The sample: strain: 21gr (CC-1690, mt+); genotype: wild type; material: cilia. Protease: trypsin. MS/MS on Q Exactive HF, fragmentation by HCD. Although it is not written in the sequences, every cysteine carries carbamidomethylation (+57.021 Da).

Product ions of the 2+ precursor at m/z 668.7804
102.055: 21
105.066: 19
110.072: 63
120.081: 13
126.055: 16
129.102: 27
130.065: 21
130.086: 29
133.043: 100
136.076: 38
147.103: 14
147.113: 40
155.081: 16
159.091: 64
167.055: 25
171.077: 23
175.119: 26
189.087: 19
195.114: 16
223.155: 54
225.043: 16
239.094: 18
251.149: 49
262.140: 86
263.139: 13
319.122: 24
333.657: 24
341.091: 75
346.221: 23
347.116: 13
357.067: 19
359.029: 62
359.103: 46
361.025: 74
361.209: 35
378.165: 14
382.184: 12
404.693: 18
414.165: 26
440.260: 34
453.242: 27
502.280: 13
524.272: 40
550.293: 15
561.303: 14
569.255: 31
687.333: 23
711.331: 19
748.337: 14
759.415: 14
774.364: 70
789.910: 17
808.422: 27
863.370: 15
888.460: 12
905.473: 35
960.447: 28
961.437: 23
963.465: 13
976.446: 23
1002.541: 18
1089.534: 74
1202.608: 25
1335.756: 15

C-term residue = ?
Lysine, K.

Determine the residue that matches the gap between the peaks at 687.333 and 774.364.
The residue matching the gap of 87.031 is serine (S), residue mass 87.032.

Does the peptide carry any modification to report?
No reportable modification.

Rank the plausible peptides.
ESCWSYYVDK
Reliability: 99%
Not ruled out: n/a

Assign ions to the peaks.
ion	m/z
y1	147.113
y2	262.140
y3	361.209
y4	524.272
y5	687.333
y6	774.364
y7	960.447
y1-H2O	129.102
y1-NH3	130.086
b3-H2O	359.103
a1	102.055
a2	189.087
internal YVD	378.165
internal SYY	414.165
imm(C(cam))	133.043
imm(Y)	136.076
imm(W)	159.091

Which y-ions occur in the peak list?
y1, y2, y3, y4, y5, y6 and y7.

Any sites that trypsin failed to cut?
Missed cleavages: none.